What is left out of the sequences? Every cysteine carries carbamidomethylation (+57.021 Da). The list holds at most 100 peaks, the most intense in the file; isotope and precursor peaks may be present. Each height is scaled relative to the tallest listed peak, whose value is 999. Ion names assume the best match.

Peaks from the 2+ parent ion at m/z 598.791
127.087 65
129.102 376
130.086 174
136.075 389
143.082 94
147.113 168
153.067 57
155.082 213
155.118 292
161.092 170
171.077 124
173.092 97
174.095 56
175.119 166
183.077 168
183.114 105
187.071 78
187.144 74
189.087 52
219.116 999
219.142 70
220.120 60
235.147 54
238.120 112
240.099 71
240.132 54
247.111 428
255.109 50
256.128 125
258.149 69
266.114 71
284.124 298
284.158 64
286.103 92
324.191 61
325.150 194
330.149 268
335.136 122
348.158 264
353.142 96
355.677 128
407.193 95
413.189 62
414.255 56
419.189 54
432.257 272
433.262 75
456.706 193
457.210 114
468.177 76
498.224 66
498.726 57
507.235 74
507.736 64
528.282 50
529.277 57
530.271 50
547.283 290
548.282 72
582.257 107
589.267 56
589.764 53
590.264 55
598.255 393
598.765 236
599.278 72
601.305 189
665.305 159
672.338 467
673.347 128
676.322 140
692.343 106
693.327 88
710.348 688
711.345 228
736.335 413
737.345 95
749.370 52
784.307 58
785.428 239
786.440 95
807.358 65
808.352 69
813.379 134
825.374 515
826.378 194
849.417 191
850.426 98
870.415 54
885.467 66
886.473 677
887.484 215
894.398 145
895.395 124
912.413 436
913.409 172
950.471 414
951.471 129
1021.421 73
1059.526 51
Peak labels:
ion	m/z
y1	175.12
b2-CH4SO	183.11
a2	219.12
a2 isotope	220.12
b2	247.11
b3-CH4SO	284.16
b3-H2O	330.15
b3	348.16
y6-CH4SO	601.31
y6	665.31
y7-CH4SO	672.34
y7-CH4SO isotope	673.35
y7	736.34
y7 isotope	737.35
y8-CH4SO	785.43
y8	849.42
y8 isotope	850.43
y9-CH4SO	886.47
y9-CH4SO isotope	887.48
b8	894.40
b8 isotope	895.40
y9	950.47
y9 isotope	951.47
Best candidate: M[Oxidation]VTIATNM[Oxidation]AGR - confident, 99%
Modified residues: oxidation on M1 and oxidation on M8
Elemental formula: C47H85N15O17S2
Theoretical neutral mass: 1195.5689 Da
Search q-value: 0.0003
Protein match: Protein translocase subunit SecA (secA, Q1LIN6)
Position in protein: 502-512

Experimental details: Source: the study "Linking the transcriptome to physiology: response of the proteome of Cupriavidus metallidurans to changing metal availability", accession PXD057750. Organism(s): Cupriavidus metallidurans CH34. The sample was digested using trypsin. Precursors were fragmented using HCD; instrument: Orbitrap Exploris 480.